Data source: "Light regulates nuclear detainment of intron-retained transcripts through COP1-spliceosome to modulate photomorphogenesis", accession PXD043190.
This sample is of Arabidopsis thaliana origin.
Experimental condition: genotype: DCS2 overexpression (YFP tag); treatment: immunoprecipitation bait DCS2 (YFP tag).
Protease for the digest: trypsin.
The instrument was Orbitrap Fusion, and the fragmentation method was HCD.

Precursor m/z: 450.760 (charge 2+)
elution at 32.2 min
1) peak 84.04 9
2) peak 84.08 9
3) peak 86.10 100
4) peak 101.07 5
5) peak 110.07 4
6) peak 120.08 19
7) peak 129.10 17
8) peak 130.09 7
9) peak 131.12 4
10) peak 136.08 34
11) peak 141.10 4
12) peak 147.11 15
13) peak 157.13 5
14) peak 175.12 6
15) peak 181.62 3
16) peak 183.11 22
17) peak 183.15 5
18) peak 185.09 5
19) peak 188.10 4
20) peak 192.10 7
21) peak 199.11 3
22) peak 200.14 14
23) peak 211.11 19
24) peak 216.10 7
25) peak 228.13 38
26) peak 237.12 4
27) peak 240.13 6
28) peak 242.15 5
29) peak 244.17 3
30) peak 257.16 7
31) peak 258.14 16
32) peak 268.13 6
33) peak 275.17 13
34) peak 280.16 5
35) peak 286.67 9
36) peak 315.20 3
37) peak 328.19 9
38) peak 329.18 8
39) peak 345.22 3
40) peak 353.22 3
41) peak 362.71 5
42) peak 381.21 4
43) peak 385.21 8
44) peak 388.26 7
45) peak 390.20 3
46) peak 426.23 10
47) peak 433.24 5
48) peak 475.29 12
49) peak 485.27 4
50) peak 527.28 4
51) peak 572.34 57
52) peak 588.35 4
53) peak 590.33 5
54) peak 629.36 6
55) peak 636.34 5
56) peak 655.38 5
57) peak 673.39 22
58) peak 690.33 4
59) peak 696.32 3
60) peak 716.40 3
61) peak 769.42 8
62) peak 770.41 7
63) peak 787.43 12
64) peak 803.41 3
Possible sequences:
1) LNTPSLQK (confident, 99%)
PTMs: none | Monoisotopic mass: 899.5076 Da | Cleavages seen: 7 of 7 | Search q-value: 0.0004 | Measured neutral mass: 899.505 Da
Ion assignments: 147.11 (y1); 275.17 (y2); 388.26 (y3); 475.29 (y4); 572.34 (y5); 286.67 (y5^2+); 673.39 (y6); 787.43 (y7); 228.13 (b2); 329.18 (b3); 426.23 (b4); 129.10 (y1-18); 130.09 (y1-17); 257.16 (y2-18); 258.14 (y2-17); 655.38 (y6-18); 328.19 (y6-18^2+); 769.42 (y7-18); 770.41 (y7-17); 385.21 (y7-18^2+); 211.11 (b2-17); 200.14 (a2); 185.09 (int PS); 188.10 (int NT-28); 199.11 (int TP); 216.10 (int NT); 242.15 (int LQ); 84.04 (imm Q-17); 84.08 (imm K-17); 86.10 (imm L/I); 101.07 (imm Q)